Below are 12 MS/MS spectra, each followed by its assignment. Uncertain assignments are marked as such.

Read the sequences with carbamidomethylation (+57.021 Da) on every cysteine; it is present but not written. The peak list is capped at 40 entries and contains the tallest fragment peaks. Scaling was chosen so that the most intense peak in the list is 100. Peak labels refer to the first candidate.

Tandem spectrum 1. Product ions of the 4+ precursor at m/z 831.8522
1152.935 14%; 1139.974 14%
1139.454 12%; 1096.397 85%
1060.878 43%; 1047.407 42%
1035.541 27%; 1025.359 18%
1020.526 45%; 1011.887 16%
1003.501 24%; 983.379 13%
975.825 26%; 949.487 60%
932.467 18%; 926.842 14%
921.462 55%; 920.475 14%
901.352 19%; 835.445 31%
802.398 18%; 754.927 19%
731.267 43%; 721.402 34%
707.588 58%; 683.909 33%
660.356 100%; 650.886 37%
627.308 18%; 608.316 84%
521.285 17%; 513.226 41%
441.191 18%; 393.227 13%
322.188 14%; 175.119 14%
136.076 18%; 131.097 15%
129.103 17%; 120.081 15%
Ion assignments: -
Putative peptide: none found

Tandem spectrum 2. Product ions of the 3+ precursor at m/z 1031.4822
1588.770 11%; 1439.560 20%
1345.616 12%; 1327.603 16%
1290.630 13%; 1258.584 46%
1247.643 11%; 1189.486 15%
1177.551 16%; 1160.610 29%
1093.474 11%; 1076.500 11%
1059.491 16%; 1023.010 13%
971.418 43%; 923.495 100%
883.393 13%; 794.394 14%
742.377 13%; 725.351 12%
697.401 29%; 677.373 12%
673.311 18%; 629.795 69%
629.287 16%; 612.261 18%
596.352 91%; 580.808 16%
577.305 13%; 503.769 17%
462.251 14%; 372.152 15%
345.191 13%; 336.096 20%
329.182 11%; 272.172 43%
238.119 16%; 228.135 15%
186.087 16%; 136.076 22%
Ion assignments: -
Putative peptide: no reliable match

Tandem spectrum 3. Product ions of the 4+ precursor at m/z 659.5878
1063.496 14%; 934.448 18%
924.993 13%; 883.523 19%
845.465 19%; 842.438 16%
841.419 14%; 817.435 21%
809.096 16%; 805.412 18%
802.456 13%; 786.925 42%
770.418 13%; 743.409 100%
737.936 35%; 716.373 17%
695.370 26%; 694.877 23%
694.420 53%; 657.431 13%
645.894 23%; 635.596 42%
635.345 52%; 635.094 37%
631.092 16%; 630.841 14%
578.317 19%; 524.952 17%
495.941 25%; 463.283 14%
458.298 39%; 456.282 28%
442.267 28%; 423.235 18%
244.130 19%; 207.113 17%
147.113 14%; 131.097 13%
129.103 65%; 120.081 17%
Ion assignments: 147.113 [y1], 458.298 [y4], 657.431 [y6], 883.523 [y8], 442.267 [y8^2+], 694.877 [y12^2+], 743.409 [y13^2+], 495.941 [y13^3+], 786.925 [y14^2+], 524.952 [y14^3+], 841.419 [y22^3+], 456.282 [b4], 805.412 [b7], 934.448 [b8], 1063.496 [b9], 129.103 [y1-18], 645.894 [y12-98^2+], 694.420 [y13-98^2+], 737.936 [y14-98^2+], 802.456 [y15-98^2+], 842.438 [y15-18^2+], 635.094 [parent-98^4+], 244.130 [internal DK], 120.081 [imm. F], 635.345 [parent-98^4+ isotope], 635.596 [parent-98^4+ 2nd isotope], 695.370 [y12^2+ isotope]
Putative peptide: IDKVSFDEESPPKLS[Phospho]PEAKPLTK (confident)

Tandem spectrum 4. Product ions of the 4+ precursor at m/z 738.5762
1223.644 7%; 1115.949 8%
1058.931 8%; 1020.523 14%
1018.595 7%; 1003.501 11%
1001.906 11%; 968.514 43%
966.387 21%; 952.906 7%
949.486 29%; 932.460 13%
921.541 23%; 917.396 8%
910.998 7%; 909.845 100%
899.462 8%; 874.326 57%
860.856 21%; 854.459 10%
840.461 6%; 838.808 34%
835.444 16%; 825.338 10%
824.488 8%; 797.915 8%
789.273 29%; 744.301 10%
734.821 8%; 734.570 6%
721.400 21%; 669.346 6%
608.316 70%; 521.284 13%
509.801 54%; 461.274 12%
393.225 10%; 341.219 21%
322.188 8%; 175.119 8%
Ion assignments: 175.119 [y1], 322.188 [y2], 393.225 [y3], 521.284 [y4], 608.316 [y5], 721.400 [y6], 835.444 [y7], 949.486 [y8], 1020.523 [y9], 789.273 [b12^2+], 838.808 [b13^2+], 874.326 [b14^2+], 909.845 [b15^2+], 966.387 [b16^2+], 1001.906 [b17^2+], 1058.931 [b18^2+], 1115.949 [b19^2+], 744.301 [b19^3+], 932.460 [y8-17], 1003.501 [y9-17], 825.338 [b14-98^2+], 860.856 [b15-98^2+], 917.396 [b16-98^2+]
Putative peptide: TRDS[Phospho]DEEDRDYDVAALANNLSQAFR (leaning) / T[Phospho]RDSDEEDRDYDVAALANNLSQAFR (doubtful)
The site of the modification is ambiguous.

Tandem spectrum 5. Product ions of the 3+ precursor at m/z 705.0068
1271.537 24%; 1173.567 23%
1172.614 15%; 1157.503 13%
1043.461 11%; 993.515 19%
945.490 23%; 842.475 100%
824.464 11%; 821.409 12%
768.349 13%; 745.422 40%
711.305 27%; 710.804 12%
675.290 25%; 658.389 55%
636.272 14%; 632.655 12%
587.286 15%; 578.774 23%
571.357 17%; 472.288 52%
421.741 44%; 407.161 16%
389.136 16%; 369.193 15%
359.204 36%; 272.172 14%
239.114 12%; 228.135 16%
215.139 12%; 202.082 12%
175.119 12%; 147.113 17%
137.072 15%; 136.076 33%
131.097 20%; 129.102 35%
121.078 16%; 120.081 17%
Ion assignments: 175.119 [y1], 272.172 [y2], 359.204 [y3], 472.288 [y4], 571.357 [y5], 658.389 [y6], 745.422 [y7], 842.475 [y8], 421.741 [y8^2+], 228.135 [b2], 1043.461 [b8], 1157.503 [b9], 1271.537 [b10], 636.272 [b10^2+], 824.464 [y8-18], 1173.567 [b10-98], 587.286 [b10-98^2+], 136.076 [imm. Y]
Putative peptide: LNTRYS[Phospho]LDNNPSSVLSPR (leaning) / LNT[Phospho]RYSLDNNPSSVLSPR (doubtful)
The site of the modification is ambiguous.

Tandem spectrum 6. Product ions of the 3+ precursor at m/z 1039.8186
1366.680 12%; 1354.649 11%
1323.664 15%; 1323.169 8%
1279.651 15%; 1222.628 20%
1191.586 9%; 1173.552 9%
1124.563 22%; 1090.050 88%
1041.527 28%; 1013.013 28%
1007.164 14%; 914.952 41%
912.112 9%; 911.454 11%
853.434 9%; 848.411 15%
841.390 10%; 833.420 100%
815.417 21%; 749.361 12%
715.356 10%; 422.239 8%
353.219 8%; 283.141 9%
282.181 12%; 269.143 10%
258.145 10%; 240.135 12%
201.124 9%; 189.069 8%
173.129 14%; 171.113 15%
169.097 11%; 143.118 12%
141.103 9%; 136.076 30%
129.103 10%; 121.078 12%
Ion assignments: -
Putative peptide: unassigned

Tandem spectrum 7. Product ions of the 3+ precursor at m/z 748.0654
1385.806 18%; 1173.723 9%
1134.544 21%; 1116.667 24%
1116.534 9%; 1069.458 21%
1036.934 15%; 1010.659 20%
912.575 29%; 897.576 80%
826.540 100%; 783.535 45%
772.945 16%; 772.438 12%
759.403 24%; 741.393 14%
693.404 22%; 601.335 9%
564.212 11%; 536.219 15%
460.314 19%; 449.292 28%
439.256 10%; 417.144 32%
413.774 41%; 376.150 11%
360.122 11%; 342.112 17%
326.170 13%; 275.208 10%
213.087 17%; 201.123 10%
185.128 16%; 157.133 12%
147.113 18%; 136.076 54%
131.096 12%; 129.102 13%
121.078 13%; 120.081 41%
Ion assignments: -
Putative peptide: none found

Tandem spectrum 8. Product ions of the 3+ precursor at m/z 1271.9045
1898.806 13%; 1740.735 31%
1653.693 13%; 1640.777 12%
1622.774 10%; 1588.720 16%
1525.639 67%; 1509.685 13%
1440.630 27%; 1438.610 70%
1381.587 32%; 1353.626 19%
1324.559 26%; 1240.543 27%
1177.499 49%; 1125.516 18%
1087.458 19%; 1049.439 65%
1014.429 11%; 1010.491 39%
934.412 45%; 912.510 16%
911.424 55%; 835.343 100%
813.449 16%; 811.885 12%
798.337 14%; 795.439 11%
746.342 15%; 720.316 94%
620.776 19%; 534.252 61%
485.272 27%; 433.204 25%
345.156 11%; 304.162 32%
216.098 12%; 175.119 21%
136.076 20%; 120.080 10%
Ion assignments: 175.119 [y1], 304.162 [y2], 433.204 [y3], 534.252 [y4], 720.316 [y6], 835.343 [y7], 934.412 [y8], 1049.439 [y9], 1177.499 [y10], 1324.559 [y11], 1381.587 [y12], 1438.610 [y13], 1525.639 [y14], 1653.693 [y15], 1740.735 [y16], 1898.806 [y18], 1087.458 [y21^2+], 798.337 [b7], 911.424 [b8], 1010.491 [b9], 1125.516 [b10], 1240.543 [b11], 620.776 [b11^2+], 1353.626 [b12], 1640.777 [b15], 485.272 [b5-98], 813.449 [b8-98], 912.510 [b9-98], 1509.685 [b14-18], 1622.774 [b15-18], 811.885 [b15-18^2+], 216.098 [internal TN], 120.080 [imm. F]
Putative peptide: KTS[Phospho]SVTNIVDDLSSIFGASASQSGGFQDVDGETEER (doubtful) / KTSS[Phospho]VTNIVDDLSSIFGASASQSGGFQDVDGETEER (doubtful) / KT[Phospho]SSVTNIVDDLSSIFGASASQSGGFQDVDGETEER (doubtful) / KTSSVT[Phospho]NIVDDLSSIFGASASQSGGFQDVDGETEER (doubtful)
The site of the modification is ambiguous.

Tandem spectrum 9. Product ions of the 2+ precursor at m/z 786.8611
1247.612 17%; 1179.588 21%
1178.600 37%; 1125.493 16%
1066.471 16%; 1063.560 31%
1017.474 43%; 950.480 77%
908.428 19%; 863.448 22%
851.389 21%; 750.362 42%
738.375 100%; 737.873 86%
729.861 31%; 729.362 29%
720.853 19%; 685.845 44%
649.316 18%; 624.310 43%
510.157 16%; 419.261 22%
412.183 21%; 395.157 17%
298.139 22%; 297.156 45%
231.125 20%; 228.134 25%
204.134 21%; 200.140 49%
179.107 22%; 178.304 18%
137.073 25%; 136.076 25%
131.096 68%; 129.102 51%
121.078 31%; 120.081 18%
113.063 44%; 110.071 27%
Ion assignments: 204.134 [y2], 419.261 [y4], 649.316 [y6], 750.362 [y7], 863.448 [y8], 950.480 [y9], 1063.560 [y10], 1178.600 [y11], 228.134 [b2], 510.157 [b4], 129.102 [y1-18], 1247.612 [y12-98], 624.310 [y12-98^2+], 297.156 [b3-98], 412.183 [b4-98], 200.140 [a2], 737.873 [parent-98^2+], 738.375 [parent-98^2+ isotope], 1179.588 [y11 isotope]
Putative peptide: NLS[Phospho]DLSLTDDSKGK (confident)

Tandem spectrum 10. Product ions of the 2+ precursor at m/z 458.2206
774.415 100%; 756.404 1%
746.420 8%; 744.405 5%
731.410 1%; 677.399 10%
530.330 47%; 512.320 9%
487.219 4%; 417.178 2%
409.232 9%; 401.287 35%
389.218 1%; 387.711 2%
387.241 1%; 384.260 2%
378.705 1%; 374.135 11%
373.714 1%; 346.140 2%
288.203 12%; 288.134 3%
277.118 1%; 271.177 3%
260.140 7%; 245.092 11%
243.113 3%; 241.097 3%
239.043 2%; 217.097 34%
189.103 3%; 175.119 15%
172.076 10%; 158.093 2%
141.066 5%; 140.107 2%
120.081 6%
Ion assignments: 175.119 [y1], 288.203 [y2], 401.287 [y3], 530.330 [y4], 677.399 [y5], 239.043 [b2], 158.093 [y1-17], 271.177 [y2-17], 384.260 [y3-17], 512.320 [y4-18], 746.420 [y6-98], 373.714 [y6-98^2+], 141.066 [b2-98], 288.134 [b3-98], 417.178 [b4-98], 409.232 [parent-98^2+], 277.118 [internal FE], 120.081 [imm. F]
Putative peptide: AS[Phospho]FELLR (confident)

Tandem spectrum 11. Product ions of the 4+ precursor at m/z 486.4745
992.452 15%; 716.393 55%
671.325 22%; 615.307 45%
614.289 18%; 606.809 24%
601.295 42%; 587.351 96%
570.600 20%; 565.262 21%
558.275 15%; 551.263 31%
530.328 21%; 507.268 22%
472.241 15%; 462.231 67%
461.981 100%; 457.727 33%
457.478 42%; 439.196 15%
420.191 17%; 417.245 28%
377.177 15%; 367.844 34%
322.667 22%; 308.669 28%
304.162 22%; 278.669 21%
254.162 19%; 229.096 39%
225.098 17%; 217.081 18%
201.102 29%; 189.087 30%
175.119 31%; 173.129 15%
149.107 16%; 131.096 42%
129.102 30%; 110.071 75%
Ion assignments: 175.119 [y1], 304.162 [y2], 417.245 [y3], 530.328 [y4], 587.351 [y5], 716.393 [y6], 601.295 [y11^2+], 254.162 [b2], 462.231 [y8-17^2+], 507.268 [b5-98], 322.667 [b6-98^2+], 992.452 [b10-98], 565.262 [b11-98^2+], 461.981 [parent-98^4+], 225.098 [internal SH], 110.071 [imm. H]
Putative peptide: RPPS[Phospho]SHSSSSHEGLIER (tentative) / RPPSS[Phospho]HSSSSHEGLIER (tentative)
The site of the modification is ambiguous.

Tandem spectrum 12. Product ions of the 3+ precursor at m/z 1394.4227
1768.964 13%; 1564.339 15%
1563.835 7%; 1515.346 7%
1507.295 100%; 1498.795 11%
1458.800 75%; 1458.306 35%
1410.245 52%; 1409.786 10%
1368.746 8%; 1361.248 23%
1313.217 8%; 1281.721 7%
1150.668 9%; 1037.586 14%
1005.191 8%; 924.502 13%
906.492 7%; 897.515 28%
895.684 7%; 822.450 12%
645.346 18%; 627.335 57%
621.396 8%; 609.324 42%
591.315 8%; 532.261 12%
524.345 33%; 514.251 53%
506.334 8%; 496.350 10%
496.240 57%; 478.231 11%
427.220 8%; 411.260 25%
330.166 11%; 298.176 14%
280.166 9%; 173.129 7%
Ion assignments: -
Putative peptide: unassigned

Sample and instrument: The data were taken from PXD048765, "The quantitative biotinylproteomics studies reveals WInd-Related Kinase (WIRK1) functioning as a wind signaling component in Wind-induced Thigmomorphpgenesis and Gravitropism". The sample analysed here came from Arabidopsis thaliana. Data were collected on Orbitrap Fusion Lumos.